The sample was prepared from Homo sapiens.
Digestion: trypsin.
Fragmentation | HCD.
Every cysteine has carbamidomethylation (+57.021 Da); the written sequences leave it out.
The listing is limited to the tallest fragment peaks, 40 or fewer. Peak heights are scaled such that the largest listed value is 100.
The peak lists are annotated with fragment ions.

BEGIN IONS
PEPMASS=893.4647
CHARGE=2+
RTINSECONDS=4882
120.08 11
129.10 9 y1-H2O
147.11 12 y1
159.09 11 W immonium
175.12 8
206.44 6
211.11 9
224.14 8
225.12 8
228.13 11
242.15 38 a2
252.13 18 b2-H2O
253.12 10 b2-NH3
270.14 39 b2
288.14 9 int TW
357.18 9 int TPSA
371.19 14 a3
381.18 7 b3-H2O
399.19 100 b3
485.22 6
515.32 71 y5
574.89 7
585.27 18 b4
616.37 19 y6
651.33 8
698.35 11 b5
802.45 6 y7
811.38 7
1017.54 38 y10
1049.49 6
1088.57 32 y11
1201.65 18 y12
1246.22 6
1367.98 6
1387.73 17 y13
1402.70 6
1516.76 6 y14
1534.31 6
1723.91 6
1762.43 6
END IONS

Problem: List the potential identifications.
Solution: [Acetyl]-NLEWIAGGTWTPSALK
How sure: 0.99
Other contenders: none

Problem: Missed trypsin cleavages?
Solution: It has none.

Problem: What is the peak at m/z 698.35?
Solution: The identity of the m/z 698.35 peak is b5: the first 5 residues (NLEWI), charge 1+.

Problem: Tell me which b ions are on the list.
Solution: b2, b3, b4 and b5.

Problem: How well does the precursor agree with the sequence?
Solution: theoretical_mz=893.4621; error=+2.9 ppm.